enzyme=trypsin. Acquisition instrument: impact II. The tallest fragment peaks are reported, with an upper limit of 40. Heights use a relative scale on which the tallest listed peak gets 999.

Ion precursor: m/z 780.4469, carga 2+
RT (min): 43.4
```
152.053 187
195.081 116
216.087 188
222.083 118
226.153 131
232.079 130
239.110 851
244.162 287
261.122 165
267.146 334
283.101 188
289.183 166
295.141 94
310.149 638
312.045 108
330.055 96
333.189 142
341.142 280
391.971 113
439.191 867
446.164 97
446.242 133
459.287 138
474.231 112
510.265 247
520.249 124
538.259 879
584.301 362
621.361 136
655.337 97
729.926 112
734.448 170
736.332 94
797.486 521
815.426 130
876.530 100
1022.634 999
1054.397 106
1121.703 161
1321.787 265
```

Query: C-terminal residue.
Residue: lysine (K).

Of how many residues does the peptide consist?
The peptide is 15 residues long.

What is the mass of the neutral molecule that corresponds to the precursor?
M = (m/z − 1.00728) × 2 = 1558.879 Da.

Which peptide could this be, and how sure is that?
THAEVPKPLQGIAAK
ID confidence: firm, 99%

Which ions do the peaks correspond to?
226.153 int(PK)
239.110 b2+
289.183 y3+
310.149 b3+
439.191 b4+
459.287 y5+
510.265 a5+
520.249 b5-H2O+
538.259 b5+
729.926 y14++
797.486 y8+
1022.634 y10+
1121.703 y11+
1321.787 y13+

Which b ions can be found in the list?
b2, b3, b4 and b5.

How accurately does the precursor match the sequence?
theoretical_mz=780.4488; error=-2.5 ppm.